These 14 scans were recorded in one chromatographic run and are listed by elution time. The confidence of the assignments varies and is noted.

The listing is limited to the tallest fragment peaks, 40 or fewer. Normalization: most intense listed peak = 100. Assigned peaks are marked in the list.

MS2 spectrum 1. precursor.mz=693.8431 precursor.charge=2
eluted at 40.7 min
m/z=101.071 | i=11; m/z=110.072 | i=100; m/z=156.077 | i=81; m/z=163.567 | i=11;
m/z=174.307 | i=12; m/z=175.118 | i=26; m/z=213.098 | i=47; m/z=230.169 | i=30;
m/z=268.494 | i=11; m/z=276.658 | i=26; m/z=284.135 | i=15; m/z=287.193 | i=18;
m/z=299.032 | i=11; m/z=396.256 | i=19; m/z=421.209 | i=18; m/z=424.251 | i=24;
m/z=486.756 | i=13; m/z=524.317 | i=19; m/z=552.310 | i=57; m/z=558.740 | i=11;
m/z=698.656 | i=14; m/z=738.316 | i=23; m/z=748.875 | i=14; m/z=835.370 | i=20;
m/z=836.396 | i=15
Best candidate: no peptide assigned

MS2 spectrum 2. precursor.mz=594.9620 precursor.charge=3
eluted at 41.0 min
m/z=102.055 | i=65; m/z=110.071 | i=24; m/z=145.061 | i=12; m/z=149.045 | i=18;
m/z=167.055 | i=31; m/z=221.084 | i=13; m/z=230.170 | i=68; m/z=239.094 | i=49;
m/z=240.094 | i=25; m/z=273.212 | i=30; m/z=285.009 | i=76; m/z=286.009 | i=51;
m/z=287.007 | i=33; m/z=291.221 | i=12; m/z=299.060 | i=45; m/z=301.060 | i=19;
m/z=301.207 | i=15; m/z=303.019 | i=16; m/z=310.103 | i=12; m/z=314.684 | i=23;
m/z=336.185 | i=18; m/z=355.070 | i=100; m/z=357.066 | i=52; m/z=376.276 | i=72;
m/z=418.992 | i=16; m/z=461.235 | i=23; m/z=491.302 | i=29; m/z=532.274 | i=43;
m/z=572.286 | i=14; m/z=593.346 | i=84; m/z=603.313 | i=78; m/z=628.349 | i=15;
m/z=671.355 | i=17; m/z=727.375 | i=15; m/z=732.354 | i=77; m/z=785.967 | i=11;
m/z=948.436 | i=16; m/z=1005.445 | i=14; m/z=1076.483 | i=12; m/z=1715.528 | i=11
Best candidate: no confident match

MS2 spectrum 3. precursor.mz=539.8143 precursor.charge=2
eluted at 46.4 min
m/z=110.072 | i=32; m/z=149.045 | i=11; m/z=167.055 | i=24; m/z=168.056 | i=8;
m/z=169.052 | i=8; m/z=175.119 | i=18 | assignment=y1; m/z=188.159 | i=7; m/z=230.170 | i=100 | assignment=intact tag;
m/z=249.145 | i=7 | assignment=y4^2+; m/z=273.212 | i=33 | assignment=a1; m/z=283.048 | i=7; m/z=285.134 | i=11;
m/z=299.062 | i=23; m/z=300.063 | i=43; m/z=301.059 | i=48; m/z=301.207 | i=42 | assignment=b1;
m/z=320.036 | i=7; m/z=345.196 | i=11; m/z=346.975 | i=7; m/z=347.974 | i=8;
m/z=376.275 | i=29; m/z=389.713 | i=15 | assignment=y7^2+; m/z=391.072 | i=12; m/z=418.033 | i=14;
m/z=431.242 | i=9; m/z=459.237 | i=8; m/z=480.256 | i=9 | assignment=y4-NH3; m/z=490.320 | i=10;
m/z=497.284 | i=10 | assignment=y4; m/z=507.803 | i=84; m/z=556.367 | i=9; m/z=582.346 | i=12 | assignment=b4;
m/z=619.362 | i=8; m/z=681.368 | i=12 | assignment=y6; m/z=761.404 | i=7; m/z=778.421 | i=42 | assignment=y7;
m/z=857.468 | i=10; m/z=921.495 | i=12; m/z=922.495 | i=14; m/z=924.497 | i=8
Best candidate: [+229.1629]-APPSQPPR
Confidence: possible
Not ruled out: -

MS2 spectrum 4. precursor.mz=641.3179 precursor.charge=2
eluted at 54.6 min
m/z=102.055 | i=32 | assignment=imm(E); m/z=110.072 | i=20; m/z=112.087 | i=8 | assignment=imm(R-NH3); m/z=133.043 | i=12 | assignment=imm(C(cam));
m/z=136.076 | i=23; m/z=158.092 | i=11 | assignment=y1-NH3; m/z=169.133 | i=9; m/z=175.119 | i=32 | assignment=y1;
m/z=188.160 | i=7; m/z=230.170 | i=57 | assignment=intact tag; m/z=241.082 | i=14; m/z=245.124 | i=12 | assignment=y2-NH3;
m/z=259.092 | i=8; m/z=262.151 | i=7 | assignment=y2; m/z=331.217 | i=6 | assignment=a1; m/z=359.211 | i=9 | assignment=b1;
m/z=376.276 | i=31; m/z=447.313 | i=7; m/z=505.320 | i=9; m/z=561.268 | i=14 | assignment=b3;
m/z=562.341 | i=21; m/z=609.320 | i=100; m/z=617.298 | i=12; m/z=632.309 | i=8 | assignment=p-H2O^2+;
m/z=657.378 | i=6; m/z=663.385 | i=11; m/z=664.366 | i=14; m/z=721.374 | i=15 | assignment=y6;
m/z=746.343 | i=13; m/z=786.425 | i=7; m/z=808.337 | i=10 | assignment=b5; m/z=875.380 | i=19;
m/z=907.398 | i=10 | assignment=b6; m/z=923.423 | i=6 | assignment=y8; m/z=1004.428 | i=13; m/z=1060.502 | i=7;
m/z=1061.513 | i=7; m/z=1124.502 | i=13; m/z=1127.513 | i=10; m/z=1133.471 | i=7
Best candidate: [+229.1629]-ESDC[+57.0215]SVLSR
Confidence: probable
Not ruled out: -
Formula: C48[13C]4H89N14[15N]O20S | Cleavages seen: 6 of 8 | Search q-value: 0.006
Likely also present: [+229.1629]-EEEEEEEETGEK[+229.1629] (3+, m/z 642.30): y1 376.276, y2 505.320, y3 562.341, b3 617.298, y4 663.385, b4 746.343, b5 875.380, b6 1004.428, b7 1133.471

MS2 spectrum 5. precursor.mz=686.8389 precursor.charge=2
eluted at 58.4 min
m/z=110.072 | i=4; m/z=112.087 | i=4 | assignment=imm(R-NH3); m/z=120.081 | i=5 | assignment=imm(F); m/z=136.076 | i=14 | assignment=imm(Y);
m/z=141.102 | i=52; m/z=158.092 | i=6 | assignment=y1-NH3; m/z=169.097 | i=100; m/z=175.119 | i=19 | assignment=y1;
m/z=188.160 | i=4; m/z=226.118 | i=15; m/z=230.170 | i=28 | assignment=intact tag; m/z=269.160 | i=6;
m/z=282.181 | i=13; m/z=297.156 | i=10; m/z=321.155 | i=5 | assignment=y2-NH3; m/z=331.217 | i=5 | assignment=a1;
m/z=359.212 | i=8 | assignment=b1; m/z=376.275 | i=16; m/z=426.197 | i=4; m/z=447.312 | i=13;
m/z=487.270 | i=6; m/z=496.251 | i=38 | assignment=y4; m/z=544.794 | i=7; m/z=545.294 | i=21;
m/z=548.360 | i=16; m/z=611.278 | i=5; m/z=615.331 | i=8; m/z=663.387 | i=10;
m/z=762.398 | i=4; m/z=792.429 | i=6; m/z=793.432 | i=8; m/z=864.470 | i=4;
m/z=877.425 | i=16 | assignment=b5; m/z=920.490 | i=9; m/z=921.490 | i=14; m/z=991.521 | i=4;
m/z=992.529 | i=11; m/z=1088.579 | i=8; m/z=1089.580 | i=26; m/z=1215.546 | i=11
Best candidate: [+229.1629]-EEQFNGTYR
Confidence: possible
Not ruled out: -

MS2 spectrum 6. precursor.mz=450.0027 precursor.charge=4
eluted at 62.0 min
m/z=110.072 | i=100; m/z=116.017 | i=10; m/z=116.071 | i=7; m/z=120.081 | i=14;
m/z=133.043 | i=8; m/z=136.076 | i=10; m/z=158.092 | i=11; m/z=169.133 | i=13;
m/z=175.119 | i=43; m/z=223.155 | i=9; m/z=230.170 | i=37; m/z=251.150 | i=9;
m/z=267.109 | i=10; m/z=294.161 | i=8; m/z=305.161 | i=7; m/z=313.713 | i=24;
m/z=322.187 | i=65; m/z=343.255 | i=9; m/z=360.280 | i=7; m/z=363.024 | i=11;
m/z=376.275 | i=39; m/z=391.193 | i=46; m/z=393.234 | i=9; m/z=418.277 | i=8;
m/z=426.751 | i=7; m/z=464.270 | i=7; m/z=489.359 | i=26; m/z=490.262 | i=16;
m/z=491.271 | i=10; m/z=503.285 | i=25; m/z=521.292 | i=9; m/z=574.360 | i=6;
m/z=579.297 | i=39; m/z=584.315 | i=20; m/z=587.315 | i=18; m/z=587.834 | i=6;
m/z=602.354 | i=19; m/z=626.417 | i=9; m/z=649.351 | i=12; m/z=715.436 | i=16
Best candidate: no peptide assigned

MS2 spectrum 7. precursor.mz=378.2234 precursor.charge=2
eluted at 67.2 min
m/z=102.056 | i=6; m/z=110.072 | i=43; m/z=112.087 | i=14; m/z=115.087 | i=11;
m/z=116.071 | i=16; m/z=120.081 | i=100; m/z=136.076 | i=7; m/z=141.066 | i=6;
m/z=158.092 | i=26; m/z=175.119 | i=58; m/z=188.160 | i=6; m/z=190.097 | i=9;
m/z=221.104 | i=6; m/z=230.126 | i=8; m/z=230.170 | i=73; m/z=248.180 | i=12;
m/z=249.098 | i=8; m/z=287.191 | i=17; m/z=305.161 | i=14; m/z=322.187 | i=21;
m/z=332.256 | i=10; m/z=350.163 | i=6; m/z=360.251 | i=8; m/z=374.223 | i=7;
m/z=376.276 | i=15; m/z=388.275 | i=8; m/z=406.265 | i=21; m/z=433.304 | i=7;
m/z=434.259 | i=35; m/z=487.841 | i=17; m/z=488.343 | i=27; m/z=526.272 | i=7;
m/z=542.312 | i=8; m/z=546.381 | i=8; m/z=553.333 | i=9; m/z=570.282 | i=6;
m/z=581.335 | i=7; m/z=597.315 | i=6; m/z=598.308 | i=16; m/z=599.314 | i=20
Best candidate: not identified

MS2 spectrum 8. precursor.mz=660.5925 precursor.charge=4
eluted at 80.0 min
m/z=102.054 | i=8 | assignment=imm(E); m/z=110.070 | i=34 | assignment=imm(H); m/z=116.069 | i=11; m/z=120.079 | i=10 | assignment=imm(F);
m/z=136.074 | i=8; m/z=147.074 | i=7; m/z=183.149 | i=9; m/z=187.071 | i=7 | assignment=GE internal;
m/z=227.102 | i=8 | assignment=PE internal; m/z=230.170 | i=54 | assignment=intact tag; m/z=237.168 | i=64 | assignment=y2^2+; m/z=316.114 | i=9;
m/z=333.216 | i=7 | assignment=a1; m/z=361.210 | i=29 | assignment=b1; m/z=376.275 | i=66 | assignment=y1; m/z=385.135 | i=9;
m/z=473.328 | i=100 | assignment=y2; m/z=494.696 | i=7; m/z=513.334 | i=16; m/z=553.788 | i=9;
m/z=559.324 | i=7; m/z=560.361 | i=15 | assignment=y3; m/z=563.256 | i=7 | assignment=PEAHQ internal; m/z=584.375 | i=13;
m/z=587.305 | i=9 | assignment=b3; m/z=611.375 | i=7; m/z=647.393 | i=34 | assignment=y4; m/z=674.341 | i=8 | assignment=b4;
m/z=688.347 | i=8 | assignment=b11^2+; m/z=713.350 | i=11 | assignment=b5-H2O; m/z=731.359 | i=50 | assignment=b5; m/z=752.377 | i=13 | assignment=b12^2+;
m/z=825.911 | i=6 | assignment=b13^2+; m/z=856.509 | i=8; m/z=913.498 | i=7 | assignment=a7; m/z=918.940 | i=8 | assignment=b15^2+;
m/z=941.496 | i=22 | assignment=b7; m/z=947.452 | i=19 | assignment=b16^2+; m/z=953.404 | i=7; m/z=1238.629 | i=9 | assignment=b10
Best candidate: [+229.1629]-MPESGPLPEAHQFGEGVSSPK[+229.1629]
Confidence: confident
Not ruled out: -
Formula: C111[13C]8H185N27[15N]2O36S | Cleavages seen: 15 of 20 | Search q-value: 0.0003

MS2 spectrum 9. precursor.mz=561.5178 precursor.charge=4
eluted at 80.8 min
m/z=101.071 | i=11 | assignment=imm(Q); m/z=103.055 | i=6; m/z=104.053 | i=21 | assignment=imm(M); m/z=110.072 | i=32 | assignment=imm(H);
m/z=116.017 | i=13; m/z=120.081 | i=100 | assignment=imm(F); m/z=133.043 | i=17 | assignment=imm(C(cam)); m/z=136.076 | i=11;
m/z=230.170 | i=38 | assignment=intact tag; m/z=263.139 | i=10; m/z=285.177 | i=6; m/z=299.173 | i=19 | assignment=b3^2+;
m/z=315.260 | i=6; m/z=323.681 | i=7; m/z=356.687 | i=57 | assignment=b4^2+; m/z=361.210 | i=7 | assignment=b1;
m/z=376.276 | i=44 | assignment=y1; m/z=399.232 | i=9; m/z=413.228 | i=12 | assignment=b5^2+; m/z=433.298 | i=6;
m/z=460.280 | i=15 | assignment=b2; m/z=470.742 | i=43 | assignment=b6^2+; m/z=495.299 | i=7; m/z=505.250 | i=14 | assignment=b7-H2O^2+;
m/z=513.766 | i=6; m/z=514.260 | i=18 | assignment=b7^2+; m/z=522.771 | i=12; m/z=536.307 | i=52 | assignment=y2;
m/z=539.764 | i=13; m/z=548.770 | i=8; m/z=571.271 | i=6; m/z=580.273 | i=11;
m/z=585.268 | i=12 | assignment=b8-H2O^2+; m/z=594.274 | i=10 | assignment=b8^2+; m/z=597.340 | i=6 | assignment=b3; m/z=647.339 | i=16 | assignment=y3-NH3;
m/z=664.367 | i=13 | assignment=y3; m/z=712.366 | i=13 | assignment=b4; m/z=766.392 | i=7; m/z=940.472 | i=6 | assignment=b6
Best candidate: [+229.1629]-MVHDIDSC[+57.0215]MNFQC[+57.0215]K[+229.1629]
Confidence: confident
Not ruled out: -
Formula: C88[13C]8H153N23[15N]2O28S4 | Cleavages seen: 11 of 13 | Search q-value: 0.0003

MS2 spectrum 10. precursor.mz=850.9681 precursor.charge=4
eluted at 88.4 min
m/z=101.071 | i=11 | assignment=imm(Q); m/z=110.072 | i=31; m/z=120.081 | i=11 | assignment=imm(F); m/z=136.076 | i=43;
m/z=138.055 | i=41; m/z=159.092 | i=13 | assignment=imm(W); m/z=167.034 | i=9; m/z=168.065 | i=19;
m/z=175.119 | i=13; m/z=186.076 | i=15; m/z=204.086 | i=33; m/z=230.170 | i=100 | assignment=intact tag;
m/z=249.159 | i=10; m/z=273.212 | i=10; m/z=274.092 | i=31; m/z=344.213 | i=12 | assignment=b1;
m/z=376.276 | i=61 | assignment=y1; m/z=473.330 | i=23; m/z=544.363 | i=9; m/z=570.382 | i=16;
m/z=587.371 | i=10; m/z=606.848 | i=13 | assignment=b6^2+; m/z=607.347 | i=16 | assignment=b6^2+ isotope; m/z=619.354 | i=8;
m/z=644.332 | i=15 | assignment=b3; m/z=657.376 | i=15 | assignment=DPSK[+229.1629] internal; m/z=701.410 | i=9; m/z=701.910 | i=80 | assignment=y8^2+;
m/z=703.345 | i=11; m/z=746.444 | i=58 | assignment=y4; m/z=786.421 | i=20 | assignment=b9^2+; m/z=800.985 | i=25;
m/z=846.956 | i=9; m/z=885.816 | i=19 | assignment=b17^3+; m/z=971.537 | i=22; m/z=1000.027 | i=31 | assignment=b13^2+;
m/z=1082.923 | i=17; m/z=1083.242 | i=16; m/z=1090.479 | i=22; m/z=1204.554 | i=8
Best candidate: [+229.1629]-NWNPNK[+229.1629]PFDQALDPSK[+229.1629]DPC[+57.0215]LK[+229.1629]
Confidence: probable
Not ruled out: -
Formula: C142[13C]16H246N34[15N]4O42S | Cleavages seen: 7 of 20 | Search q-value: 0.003

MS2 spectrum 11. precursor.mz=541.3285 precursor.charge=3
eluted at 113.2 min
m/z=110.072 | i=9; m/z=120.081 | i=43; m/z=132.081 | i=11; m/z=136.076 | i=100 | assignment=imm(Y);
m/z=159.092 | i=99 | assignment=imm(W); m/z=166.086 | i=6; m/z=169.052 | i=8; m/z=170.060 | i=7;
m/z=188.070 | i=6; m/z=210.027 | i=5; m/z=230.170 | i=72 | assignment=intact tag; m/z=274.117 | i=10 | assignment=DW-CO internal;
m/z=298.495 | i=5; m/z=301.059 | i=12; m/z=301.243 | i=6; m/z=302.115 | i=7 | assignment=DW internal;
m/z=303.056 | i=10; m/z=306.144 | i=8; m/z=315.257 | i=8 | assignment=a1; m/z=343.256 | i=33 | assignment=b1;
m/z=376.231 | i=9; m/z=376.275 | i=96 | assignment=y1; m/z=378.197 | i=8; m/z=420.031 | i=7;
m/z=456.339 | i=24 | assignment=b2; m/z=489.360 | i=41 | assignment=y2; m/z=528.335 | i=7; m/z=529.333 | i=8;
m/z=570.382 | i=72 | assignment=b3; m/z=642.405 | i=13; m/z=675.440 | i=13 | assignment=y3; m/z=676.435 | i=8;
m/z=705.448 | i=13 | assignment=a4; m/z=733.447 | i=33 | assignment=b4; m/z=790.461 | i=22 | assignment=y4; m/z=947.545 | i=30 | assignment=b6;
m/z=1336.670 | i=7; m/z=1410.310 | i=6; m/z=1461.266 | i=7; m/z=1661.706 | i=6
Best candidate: [+229.1629]-LLNYVDWIK[+229.1629]
Confidence: confident
Not ruled out: -
Formula: C73[13C]8H126N14[15N]2O18 | Cleavages seen: 8 of 8 | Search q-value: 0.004

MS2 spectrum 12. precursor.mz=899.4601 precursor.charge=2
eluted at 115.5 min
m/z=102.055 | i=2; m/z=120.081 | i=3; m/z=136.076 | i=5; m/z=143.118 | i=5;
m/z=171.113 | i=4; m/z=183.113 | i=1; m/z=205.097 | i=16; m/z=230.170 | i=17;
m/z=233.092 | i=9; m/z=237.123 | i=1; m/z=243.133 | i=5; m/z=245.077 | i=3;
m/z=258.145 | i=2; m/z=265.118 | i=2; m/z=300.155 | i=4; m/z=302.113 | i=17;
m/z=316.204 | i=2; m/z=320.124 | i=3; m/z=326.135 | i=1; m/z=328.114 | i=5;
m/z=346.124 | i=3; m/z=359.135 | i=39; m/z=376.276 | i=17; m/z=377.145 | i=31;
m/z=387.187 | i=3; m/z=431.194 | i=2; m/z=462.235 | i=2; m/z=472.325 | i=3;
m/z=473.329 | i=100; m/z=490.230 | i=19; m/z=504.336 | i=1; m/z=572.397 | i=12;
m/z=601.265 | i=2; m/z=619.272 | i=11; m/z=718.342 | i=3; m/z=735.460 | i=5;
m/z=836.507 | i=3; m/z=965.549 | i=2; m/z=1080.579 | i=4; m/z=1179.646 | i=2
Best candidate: not identified

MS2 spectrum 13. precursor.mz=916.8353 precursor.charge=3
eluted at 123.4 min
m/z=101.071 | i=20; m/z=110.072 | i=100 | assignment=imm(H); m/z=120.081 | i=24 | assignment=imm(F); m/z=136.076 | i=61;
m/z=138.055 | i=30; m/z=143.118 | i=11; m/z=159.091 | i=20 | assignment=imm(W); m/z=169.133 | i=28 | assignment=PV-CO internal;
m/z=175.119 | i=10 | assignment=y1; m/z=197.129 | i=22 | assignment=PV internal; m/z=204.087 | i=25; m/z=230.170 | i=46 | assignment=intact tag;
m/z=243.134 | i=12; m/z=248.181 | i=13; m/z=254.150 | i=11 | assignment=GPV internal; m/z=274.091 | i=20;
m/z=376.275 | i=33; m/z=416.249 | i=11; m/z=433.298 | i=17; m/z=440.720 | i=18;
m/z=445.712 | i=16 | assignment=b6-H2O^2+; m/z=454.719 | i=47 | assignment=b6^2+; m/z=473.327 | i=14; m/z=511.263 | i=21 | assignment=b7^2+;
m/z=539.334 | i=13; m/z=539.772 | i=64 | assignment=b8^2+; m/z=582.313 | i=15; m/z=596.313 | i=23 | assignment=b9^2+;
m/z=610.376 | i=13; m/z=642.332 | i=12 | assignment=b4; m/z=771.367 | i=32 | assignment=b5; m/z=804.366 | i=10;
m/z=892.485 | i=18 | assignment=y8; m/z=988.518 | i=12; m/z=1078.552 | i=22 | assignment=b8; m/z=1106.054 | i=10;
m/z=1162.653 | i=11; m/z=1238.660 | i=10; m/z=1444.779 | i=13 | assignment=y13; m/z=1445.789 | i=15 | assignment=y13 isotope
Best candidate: [+229.1629]-GPEEEHLGILGPVIWAEVGFTIR
Confidence: probable
Not ruled out: -
Formula: C125[13C]4H199N30[15N]O35 | Cleavages seen: 9 of 22 | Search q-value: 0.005

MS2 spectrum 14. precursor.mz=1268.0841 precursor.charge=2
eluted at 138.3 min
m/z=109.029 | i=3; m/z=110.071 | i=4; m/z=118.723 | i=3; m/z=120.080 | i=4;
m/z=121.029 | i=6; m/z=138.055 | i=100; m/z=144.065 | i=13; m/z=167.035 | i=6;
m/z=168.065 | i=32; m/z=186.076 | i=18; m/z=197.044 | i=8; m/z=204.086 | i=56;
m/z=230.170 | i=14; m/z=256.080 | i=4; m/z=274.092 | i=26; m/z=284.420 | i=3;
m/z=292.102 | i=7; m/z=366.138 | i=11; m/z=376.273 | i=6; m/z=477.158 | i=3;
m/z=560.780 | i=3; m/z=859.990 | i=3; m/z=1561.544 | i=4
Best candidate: unassigned

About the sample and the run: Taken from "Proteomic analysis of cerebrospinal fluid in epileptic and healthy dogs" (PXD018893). Sample organism: Canis lupus familiaris. Cerebrospinal fluid proteomes of healthy dogs, dogs with idiopathic epilepsy with or without antiepileptic medication, and dogs with seizures due to structural brain abnormalities were compared. Individual samples were TMT-labelled and multiplexed with a pooled internal standard. Sample details: material: cerebrospinal fluid. The digestion used trypsin. MS/MS acquired on Q Exactive Plus.